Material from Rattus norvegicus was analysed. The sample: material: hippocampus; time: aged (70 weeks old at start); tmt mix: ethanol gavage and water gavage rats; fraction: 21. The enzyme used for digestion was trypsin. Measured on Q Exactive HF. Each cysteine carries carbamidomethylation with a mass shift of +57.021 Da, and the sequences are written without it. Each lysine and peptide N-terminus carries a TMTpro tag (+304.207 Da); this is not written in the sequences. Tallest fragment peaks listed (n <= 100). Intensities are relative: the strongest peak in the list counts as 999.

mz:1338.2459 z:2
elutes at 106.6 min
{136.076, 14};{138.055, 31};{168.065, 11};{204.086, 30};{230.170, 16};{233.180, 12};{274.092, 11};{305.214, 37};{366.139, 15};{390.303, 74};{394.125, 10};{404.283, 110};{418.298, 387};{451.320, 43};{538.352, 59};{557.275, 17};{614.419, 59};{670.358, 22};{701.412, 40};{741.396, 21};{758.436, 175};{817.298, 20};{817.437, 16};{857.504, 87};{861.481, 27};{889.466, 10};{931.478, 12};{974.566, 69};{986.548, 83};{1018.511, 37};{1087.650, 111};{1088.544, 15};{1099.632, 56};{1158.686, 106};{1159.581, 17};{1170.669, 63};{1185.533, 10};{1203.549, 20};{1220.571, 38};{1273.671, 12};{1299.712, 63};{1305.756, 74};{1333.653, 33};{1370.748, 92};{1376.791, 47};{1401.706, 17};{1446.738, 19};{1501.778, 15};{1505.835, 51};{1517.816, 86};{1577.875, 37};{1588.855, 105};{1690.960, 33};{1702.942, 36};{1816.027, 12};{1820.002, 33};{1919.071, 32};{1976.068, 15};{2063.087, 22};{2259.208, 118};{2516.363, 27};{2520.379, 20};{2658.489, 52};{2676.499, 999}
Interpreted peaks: 136.076 = immonium Y; 305.214 = intact tag; 390.303 = a1; 418.298 = b1; 451.320 = y1; 538.352 = y2; 557.275 = internal-PVSCL; 614.419 = b3; 670.358 = internal-PVSCLI; 701.412 = y3; 758.436 = y4; 857.504 = y5; 861.481 = b5; 974.566 = b6; 986.548 = y6; 1087.650 = b7; 1099.632 = y7; 1158.686 = b8; 1170.669 = y8; 1299.712 = y9; 1305.756 = b9; 1370.748 = y10; 1376.791 = b10; 1505.835 = b11; 1517.816 = y11; 1588.855 = y12
Hits:
1. IPVSCLIAFAEALEVGYSK: 99%
PTMs: only the fixed ones
Chemical formula: C111[13C]14H201N23[15N]4O34S
Calculated monoisotopic mass: 2674.4901 Da
Precursor error: -4.8 ppm
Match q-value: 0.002
Precursor neutral mass: 2674.477 Da
Order not shown by the fragments: P2-V3, S4-C5